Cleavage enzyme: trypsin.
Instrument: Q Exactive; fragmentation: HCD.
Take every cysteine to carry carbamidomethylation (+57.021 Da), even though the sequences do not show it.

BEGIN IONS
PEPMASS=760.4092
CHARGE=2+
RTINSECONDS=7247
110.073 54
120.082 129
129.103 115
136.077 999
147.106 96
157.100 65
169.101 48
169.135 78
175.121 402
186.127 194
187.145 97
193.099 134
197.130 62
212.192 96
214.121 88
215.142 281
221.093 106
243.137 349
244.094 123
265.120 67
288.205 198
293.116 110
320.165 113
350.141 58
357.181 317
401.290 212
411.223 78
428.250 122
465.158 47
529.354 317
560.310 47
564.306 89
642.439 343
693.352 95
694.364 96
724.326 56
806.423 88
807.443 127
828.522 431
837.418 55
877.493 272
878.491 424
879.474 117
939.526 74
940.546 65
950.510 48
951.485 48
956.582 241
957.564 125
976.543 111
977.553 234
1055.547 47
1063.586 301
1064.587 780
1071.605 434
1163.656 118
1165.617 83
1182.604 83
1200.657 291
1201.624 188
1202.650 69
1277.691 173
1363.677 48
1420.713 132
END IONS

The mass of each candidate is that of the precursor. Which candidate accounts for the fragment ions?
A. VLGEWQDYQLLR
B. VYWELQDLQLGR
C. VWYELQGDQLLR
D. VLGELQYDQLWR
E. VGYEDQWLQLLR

E.

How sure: high
Peak annotations: 129.103 a2; 136.077 Y immonium; 157.100 b2; 175.121 y1; 193.099 int GY-CO; 221.093 int GY; 265.120 int YE-CO; 288.205 y2; 293.116 int YE; 320.165 b3; 350.141 int GYE; 401.290 y3; 529.354 y4; 642.439 y5; 828.522 y6; 956.582 y7; 1071.605 y8; 1200.657 y9